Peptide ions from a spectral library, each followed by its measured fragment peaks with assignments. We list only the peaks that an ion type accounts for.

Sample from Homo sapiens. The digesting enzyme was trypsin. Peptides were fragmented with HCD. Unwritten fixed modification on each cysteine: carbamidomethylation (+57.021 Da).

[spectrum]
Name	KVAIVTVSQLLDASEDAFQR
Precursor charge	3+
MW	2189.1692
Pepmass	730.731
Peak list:
120.081 | 54.6 imm. F;
158.093 | 14.1 y1-17;
175.119 | 53.5 y1;
412.293 | 40.4 b4;
511.363 | 39.1 b5;
521.283 | 62.1 y4;
594.403 | 26.0 b6-18;
612.414 | 45.9 b6;
636.310 | 61.1 y5;
711.487 | 47.7 b7;
765.354 | 55.5 y6;
780.506 | 22.0 b8-18;
852.400 | 100.0 y7;
908.574 | 22.4 b9-18;
923.440 | 93.5 y8
Conf.: confident, 99%

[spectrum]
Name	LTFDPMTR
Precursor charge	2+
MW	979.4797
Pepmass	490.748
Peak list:
120.081 | 18.7 imm. F;
175.119 | 6.2 y1;
187.145 | 28.1 a2;
197.129 | 6.3 b2-18;
215.140 | 15.8 b2;
221.129 | 8.3 int(TF-28);
229.099 | 1.2 int(PM);
231.114 | 1.3 int(TF-18);
235.108 | 3.0 int(FD-28);
249.124 | 2.6 int(TF);
259.141 | 1.7 y2-17;
263.103 | 2.7 int(FD);
276.169 | 1.8 y2;
344.197 | 1.8 b3-18;
364.151 | 2.7 int(TFD);
407.208 | 2.6 y3;
487.233 | 4.7 y4-17;
504.261 | 100.0 y4;
619.288 | 11.7 y5;
766.357 | 25.6 y6;
867.404 | 12.5 y7
Conf.: confident, 99%